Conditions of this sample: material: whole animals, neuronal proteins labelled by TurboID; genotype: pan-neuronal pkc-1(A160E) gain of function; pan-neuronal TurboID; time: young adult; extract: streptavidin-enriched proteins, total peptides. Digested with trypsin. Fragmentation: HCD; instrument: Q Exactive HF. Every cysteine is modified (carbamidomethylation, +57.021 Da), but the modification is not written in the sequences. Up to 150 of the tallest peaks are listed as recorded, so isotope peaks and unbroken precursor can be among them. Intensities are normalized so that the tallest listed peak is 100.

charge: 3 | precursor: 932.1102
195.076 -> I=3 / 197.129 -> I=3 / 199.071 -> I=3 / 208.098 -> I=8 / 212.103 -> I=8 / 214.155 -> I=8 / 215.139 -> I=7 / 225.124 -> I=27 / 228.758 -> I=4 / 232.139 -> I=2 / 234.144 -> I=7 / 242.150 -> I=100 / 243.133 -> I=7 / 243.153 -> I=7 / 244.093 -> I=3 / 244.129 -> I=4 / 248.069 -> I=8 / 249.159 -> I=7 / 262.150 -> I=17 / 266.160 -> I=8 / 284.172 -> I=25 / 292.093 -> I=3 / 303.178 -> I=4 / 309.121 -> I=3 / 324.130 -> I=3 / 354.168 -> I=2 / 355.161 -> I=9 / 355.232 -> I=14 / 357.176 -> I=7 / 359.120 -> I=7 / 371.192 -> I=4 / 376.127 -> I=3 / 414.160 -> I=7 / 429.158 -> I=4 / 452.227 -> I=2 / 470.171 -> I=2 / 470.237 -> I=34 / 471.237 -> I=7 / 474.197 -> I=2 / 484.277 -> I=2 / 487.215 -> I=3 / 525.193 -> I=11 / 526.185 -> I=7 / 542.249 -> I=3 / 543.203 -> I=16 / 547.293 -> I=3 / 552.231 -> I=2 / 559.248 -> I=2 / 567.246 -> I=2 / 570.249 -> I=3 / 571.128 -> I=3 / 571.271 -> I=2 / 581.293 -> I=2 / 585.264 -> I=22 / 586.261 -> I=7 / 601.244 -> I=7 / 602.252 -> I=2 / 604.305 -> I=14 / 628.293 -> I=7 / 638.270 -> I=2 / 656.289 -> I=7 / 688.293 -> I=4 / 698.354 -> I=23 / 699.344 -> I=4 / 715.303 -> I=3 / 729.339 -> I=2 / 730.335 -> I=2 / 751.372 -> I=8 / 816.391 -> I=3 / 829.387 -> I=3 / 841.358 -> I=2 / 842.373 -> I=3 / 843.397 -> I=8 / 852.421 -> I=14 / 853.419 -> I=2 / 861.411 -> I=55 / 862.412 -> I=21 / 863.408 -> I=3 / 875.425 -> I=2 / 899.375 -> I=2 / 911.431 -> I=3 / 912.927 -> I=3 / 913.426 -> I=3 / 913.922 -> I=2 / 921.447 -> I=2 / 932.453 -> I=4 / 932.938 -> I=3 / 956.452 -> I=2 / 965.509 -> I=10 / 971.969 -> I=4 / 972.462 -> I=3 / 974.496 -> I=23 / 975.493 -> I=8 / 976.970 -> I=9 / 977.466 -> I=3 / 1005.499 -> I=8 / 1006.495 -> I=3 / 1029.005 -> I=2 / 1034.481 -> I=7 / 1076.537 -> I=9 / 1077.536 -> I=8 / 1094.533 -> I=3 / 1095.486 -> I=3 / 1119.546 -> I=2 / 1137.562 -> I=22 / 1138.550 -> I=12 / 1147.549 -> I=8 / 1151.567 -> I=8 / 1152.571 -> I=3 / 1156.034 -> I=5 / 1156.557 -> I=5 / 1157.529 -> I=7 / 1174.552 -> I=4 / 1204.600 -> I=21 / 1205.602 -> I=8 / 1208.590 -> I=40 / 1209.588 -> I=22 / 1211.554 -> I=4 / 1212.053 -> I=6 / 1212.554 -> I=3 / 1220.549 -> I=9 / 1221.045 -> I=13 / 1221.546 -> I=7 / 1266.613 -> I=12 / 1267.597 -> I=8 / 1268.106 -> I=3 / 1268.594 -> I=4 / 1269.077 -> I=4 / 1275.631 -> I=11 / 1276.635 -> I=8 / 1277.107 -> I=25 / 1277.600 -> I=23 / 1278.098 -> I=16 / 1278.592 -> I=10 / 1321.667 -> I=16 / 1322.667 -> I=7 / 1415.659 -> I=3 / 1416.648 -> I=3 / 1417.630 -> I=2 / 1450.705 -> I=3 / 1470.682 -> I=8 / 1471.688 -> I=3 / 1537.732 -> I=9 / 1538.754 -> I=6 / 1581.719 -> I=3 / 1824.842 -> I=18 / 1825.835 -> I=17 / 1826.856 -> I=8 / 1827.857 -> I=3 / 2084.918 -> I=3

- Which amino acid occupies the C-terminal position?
  Lysine, i.e. K.

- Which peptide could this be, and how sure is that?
  LQLENEDKPEQGFEYIYIDGEHK (secure, 99%)

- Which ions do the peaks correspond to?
  242.150 = b2, 861.411 = y7, 470.237 = y4, 225.124 = b2-17, 1277.107 = y21^2+, 284.172 = y2, 698.354 = y6, 974.496 = y8, 1277.600 = y21^2+ isotope, 585.264 = y5, 1137.562 = y9, 862.412 = y7 isotope, 1824.842 = y15, 1825.835 = y15 isotope, 1278.098 = y21^2+ 2nd isotope, 355.232 = b3, 1221.045 = y20^2+ isotope, 1266.613 = y10, 1278.592 = y21^2+ 3rd isotope, 355.161 = int(PEQ), 976.970 = y16^2+, 1220.549 = y20^2+, 214.155 = a2, 843.397 = y7-18, 266.160 = y2-18, 1470.682 = y12, 975.493 = y8 isotope, 359.120 = int(NED), 471.237 = y4 isotope, 243.133 = int(LE), 215.139 = int(LE-28), 357.176 = int(LEN), 1034.481 = y17^2+, 243.153 = b2 isotope, 1221.546 = y20^2+ 2nd isotope, 1212.053 = y20-18^2+ isotope, 1156.034 = y19^2+, 244.129 = int(DK), 1211.554 = y20-18^2+, 371.192 = int(QLE), 688.293 = int(PEQGFE), 977.466 = y16^2+ isotope, 1471.688 = y12 isotope, 863.408 = y7 2nd isotope, 842.373 = b7, 912.927 = y15^2+, 324.130 = int(GEH), 829.387 = b14^2+, 1212.554 = y20-18^2+ 2nd isotope, 244.093 = int(EN), 913.426 = y15^2+ isotope, 1581.719 = y13-17, 487.215 = int(NEDK), 1119.546 = y9-18, 913.922 = y15^2+ 2nd isotope, 559.248 = int(PEQGF), 452.227 = y4-18, 567.246 = y5-18, 581.293 = b5-17, 484.277 = b4

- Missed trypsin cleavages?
  The peptide contains none.

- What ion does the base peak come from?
  mz=242.150; ion=b2; description=the first 2 residues (LQ), charge 1+

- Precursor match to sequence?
  Calc. m/z 932.1117, error -1.6 ppm.

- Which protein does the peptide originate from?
  Acetyl-CoA carboxylase (pod-2, H2L0M0), residues 1606 to 1628.